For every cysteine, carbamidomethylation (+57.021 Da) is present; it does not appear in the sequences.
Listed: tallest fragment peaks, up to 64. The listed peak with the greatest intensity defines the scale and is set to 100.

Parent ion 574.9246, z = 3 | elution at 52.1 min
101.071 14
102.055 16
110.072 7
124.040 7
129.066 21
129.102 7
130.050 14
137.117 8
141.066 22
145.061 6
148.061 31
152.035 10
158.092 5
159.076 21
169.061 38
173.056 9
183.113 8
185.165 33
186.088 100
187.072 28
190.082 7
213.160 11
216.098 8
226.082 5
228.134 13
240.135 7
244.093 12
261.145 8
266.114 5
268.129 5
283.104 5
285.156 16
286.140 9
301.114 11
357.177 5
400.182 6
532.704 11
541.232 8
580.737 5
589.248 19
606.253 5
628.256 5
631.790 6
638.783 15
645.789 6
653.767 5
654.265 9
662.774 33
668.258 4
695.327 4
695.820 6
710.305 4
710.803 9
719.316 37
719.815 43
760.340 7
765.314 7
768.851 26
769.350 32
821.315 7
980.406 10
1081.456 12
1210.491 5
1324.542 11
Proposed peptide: GQVINETSQHHDDLE with an M+1 precursor - moderate, 70%; or GQ[Deamidated]VINETSQHHDDLE - very low, 20%
The extra dalton could be deamidation or an isotope peak.
Source protein: Vimentin (VIM, P08670); Residues: 452-466; Taxon: Homo sapiens; Precursor neutral mass: 1721.752 Da (M+1 peak)
Marked peaks (top candidate):
101.071 14 imm Q
102.055 16 imm E
110.072 7 imm H
124.040 7 ?
129.066 21 ?
129.102 7 ?
130.050 14 y1-H2O
137.117 8 ?
141.066 22 ?
145.061 6 ?
148.061 31 y1
152.035 10 ?
158.092 5 a2
159.076 21 ?
169.061 38 b2-NH3
173.056 9 ?
183.113 8 ?
185.165 33 internal-VI-CO
186.088 100 b2
187.072 28 ?
190.082 7 ?
213.160 11 internal-VI
216.098 8 internal-SQ
226.082 5 internal-NE-H2O
228.134 13 internal-QV
240.135 7 ?
244.093 12 internal-NE
261.145 8 y2
266.114 5 ?
268.129 5 b3-NH3
283.104 5 ?
285.156 16 b3
286.140 9 ?
301.114 11 ?
357.177 5 internal-INE
400.182 6 ?
532.704 11 ?
541.232 8 y9^2+
580.737 5 ?
589.248 19 ?
606.253 5 ?
628.256 5 y5
631.790 6 ?
638.783 15 ?
645.789 6 ?
653.767 5 y11-H2O^2+
654.265 9 y11-NH3^2+
662.774 33 y11^2+
668.258 4 ?
695.327 4 ?
695.820 6 ?
710.305 4 y12-H2O^2+
710.803 9 y12-NH3^2+
719.316 37 y12^2+
719.815 43 y12^2+ iso1
760.340 7 y13-NH3^2+
765.314 7 y6
768.851 26 y13^2+
769.350 32 y13^2+ iso1
821.315 7 ?
980.406 10 y8
1081.456 12 y9
1210.491 5 y10
1324.542 11 y11

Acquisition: The sample is from Homo sapiens. Recorded for this sample: material: cells; strain: 143B.TK- and its rho0 derivative (mixed); method: SILAC labelling, Q Exactive; silac mix: rho0 cells versus parental 143B.TK- cells; extract: TiO2 phosphopeptide enrichment. Note that fragmentation was by HCD.